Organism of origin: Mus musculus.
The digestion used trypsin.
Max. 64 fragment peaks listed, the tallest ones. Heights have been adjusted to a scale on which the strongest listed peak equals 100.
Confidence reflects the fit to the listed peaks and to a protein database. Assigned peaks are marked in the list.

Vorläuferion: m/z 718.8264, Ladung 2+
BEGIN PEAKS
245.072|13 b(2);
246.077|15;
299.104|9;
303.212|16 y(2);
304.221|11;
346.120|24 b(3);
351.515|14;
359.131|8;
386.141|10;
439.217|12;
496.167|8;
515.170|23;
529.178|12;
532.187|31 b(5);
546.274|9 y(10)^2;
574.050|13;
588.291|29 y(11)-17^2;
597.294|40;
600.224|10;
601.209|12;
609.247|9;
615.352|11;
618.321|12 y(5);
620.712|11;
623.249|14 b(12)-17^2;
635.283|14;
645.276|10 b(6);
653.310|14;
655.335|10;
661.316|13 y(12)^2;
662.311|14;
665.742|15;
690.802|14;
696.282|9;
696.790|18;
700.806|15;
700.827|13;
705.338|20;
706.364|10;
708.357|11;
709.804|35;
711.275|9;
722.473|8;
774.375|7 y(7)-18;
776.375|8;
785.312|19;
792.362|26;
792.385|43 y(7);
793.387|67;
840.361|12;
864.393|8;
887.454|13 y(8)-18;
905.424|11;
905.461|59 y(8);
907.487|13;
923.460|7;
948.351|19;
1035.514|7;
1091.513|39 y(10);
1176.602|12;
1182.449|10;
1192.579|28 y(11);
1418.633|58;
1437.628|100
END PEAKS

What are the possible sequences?
DETGELSSADEKR (99%)

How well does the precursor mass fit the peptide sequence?
The deviation from the calculated m/z of 718.8286 is -3.1 ppm.

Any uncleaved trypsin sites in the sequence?
n = 1; after K12.

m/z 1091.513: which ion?
The peak at m/z 1091.513 comes from y(10), that is, the last 10 residues (GELSSADEKR), charge 1+.

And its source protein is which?
Regulator of nonsense transcripts 1 (Upf1, Q9EPU0), residues 588 to 600.